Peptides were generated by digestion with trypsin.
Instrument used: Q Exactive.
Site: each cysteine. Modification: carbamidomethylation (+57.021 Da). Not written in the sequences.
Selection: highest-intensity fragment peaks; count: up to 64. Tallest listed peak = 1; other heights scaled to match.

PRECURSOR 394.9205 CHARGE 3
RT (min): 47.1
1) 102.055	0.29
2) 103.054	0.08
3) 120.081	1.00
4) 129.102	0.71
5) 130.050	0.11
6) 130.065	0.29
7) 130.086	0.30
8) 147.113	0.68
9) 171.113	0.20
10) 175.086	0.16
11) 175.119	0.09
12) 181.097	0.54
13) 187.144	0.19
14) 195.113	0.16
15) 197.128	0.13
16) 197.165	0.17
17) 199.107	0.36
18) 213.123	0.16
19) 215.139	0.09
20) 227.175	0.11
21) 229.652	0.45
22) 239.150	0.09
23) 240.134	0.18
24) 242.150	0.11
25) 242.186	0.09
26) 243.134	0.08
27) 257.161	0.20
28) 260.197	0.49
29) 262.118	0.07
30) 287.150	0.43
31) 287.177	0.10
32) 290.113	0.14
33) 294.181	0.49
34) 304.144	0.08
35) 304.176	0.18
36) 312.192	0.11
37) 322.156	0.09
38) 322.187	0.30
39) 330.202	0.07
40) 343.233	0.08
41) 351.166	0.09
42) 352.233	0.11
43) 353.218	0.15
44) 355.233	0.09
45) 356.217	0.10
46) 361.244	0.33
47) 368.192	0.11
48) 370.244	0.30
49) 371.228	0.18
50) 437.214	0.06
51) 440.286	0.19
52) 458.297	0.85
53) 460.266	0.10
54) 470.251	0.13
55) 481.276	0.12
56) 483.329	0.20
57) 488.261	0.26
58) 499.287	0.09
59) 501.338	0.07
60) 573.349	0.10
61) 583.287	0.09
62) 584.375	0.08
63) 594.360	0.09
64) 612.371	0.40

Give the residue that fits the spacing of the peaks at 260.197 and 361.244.
That is a gap of 101.047, so it matches threonine (T) (residue mass 101.048).

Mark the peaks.
147.113: y1 +K
260.197: y2 +L
361.244: y3 +T
458.297: y4 +P
229.652: y4++
257.161: b2 +KQ
370.244: b3 +L
483.329: b4 +L
612.371: b5 +E
129.102: y1-H2O
130.086: y1-NH3
242.186: y2-H2O
343.233: y3-H2O
440.286: y4-H2O
239.150: b2-H2O
240.134: b2-NH3
120.081: b2-H2O++
352.233: b3-H2O
353.218: b3-NH3
594.360: b5-H2O
584.375: a5
171.113: PT-CO internal
181.097: PT-H2O internal
187.144: TL-CO internal
197.128: TL-H2O internal
199.107: PT internal
215.139: TL internal
227.175: LL internal
242.150: QL internal
243.134: LE internal
294.181: IPT-H2O internal
312.192: IPT internal
355.233: QLL internal
356.217: LLE internal
102.055: imm E

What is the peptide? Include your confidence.
KQLLEIPTLK
ID confidence: very strong

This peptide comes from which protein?
UspA domain-containing protein (Synpcc7942_0700, Q31QD7), residues 49 to 58 (other genes whose proteins hold it: 1).

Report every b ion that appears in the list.
b2, b3, b4 and b5.